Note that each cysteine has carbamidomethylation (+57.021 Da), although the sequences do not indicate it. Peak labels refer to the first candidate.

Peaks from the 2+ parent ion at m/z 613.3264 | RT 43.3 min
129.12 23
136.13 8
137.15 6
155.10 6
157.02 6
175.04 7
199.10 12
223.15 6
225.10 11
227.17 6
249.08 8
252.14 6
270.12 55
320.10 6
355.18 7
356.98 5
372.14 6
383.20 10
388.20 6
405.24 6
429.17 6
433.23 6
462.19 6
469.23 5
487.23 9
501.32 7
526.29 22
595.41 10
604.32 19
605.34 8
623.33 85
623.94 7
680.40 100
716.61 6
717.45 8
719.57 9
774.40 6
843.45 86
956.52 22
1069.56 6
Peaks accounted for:
- 129.12: a2
- 136.13: immonium Y
- 155.10: y1
- 157.02: b2
- 252.14: b3-H2O
- 270.12: b3
- 355.18: y3-NH3
- 372.14: y3
- 383.20: b4
- 429.17: y4
- 526.29: y5
- 604.32: p-H2O++
- 623.33: y6
- 680.40: y7
- 843.45: y8
- 956.52: y9
- 1069.56: y10
Possible identities:
  GVLLYGPPGCGK[Label:13C(6)15N(2)] | 99%
Molecular formula: C49[13C]6H88N12[15N]2O15S | Calculated mass: 1224.6416 Da | Error: -2.8 ppm | Matched intensity: 74% | Cleavages seen: 9 of 11 | Observed mass: 1224.638 Da | Residues whose order the peaks leave open: G1-V2, C10-G11

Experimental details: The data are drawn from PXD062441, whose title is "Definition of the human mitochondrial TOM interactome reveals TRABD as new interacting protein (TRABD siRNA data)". Source organism: Homo sapiens. The study maps the human mitochondrial TOM complex interactome and identifies TRABD as a new interactor. In this dataset, HEK293 cells were treated with TRABD siRNA or non-targeting siRNA, SILAC labelled, and lysates were mixed to measure the effect of TRABD knockdown on the cellular proteome, in four biological replicates with a label switch. Sample details: strain: HEK293 Flp-In T-REx; material: whole cell lysate; medium: SILAC DMEM high glucose with 10% dialyzed FBS; time: 72 h after siRNA transfection; silac mix: TRABD siRNA versus non-targeting siRNA. The proteins were cleaved with trypsin. Peptides were fragmented with HCD and the spectra were recorded on Orbitrap Ascend. The fragment scans are low resolution (about ±0.5 m/z).